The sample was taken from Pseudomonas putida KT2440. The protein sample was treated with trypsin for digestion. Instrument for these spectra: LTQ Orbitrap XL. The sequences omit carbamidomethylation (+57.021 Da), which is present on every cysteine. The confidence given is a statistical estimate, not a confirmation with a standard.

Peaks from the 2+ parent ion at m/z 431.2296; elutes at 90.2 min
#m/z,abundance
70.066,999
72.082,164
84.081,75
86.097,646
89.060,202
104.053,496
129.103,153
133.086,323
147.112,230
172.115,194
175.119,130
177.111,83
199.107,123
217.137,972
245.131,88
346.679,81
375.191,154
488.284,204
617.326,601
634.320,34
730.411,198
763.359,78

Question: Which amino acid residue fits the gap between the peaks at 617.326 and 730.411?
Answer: The residue matching the gap of 113.085 is leucine or isoleucine (L/I), residue mass 113.084.

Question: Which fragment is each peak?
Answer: y1 +R at 175.119, y4 +LAE at 488.284, y5 +E at 617.326, y6 +L at 730.411, b2 +ML at 245.131, a2 at 217.137, L/I immonium at 86.097, M immonium at 104.053

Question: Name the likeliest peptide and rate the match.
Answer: MLELAER, 98%

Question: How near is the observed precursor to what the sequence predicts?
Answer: Expected m/z 431.2286; deviation +2.4 ppm.

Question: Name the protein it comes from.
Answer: YebG family protein (PP_4616, Q88E52), residues 29 to 35.

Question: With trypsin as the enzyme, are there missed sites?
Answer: None.

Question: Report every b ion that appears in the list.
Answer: b2.